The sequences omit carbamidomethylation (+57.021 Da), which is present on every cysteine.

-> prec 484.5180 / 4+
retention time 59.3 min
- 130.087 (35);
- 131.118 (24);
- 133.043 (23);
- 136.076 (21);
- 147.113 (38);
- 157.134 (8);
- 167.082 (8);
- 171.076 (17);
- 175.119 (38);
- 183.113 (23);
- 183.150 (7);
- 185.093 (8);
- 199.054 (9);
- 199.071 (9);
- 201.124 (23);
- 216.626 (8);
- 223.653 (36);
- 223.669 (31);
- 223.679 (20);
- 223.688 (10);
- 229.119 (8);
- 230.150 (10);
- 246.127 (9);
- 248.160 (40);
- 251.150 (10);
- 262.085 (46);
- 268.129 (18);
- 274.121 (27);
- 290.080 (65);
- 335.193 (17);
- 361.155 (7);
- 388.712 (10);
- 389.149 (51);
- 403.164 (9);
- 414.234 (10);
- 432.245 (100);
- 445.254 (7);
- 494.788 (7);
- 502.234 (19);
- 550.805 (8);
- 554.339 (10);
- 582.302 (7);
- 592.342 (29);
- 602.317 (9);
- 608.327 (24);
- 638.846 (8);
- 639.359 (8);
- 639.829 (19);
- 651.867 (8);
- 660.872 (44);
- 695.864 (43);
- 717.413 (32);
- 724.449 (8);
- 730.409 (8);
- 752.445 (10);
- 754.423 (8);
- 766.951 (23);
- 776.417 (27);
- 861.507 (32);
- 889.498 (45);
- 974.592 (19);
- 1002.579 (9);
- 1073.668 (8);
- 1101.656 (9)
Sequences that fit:
#1 LCEVLHSRPLANLPSTK - 99%
PTMs: only the fixed ones | Error: +1.1 ppm | Bonds covered: 12 of 16 | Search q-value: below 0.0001 | Source protein: Formamidase (KK1_001402, A0A151SKB1) | Position in protein: 281-297 | Order taken from the database: L1-C2, S7-L10
Marked peaks: 130.087 -> y1-NH3, 133.043 -> C(cam) immonium, 147.113 -> y1, 216.626 -> y4++, 230.150 -> y2-H2O, 246.127 -> a2, 248.160 -> y2, 274.121 -> b2, 335.193 -> y3, 389.149 -> int(CEV), 403.164 -> b3, 414.234 -> y4-H2O, 432.245 -> y4, 502.234 -> b4, 592.342 -> y11++, 638.846 -> b11++, 651.867 -> y12-H2O++, 660.872 -> y12++, 695.864 -> b12++, 717.413 -> y13++, 730.409 -> y7, 766.951 -> y14++

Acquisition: Sampled organism(s): Cajanus cajan. The sample: material: leaf. The enzyme used for digestion was trypsin. What were the spectra measured on? Q Exactive HF.